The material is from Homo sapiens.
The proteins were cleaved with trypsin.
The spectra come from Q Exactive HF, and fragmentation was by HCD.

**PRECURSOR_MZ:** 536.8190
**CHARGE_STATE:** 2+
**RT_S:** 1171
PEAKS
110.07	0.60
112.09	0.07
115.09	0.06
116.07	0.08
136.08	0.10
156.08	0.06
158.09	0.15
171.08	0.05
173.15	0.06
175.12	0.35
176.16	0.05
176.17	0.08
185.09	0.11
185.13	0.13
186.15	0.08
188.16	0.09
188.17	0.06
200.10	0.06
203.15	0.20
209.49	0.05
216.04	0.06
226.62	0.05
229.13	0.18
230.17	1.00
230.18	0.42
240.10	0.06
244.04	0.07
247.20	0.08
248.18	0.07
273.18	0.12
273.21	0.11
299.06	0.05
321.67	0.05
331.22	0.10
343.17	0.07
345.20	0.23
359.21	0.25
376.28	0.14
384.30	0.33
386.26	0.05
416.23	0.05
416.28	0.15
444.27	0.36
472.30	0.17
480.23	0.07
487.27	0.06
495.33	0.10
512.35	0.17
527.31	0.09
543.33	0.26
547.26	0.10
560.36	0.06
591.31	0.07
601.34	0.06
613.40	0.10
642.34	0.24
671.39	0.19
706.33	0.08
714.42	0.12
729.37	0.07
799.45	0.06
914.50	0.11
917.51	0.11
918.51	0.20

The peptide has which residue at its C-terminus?
R = arginine.

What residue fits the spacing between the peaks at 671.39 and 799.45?
The gap equals 128.06 and corresponds to glutamine (Q), which has a residue mass of 128.06.

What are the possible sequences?
[TMT6plex]-ELAQQVR
Match confidence: high
Also possible: [TMT6plex]-EIVNNVR (very low)
Another sequence also explains some of the peaks.

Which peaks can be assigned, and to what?
immonium R-NH3 112.09
y1-NH3 158.09
y1 175.12
cleaved tag 230.17
a1 331.22
b1 359.21
b2 472.30
b3 543.33
y5 601.34
b4 671.39
y6 714.42
b5 799.45

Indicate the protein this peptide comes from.
Probable ATP-dependent RNA helicase DDX28 (DDX28, Q9NUL7), residues 214 to 220.

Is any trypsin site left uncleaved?
Missed sites: 0.

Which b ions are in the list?
b1, b2, b3, b4 and b5.